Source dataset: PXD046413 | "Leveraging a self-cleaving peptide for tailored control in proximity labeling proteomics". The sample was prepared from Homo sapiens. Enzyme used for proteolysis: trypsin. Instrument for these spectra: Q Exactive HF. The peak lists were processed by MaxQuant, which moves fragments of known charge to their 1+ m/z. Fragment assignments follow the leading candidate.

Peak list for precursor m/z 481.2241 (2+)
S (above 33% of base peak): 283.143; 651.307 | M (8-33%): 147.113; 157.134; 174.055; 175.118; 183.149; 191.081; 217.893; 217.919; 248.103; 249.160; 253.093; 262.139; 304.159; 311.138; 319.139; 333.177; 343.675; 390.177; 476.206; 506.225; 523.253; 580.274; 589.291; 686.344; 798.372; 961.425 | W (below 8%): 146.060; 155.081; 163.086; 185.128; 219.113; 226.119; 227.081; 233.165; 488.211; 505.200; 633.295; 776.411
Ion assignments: 147.11 y1 +K | 262.14 y2 +D | 333.18 y3 +A | 523.25 y4 +W(+3.99) | 580.27 y5 +G | 651.31 y6 +A | 798.37 y7 +F | 311.14 b2 +YF | 506.23 y4-17 | 633.30 y6-18 | 283.14 a2 | 219.11 internal FA | 248.10 internal GW(+3.99) | 319.14 internal AGW(+3.99) | 390.18 internal AGW(+3.99)A
Match: YFAGW(+3.99)ADK (prob. 0.90)
Mods: oxidation to kynurenine on W5 | Molecular formula: C46H60N10O13 | Calculated monoisotopic mass: 960.4341 Da | Precursor error: -0.5 ppm | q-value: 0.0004 | Order not shown by the fragments: none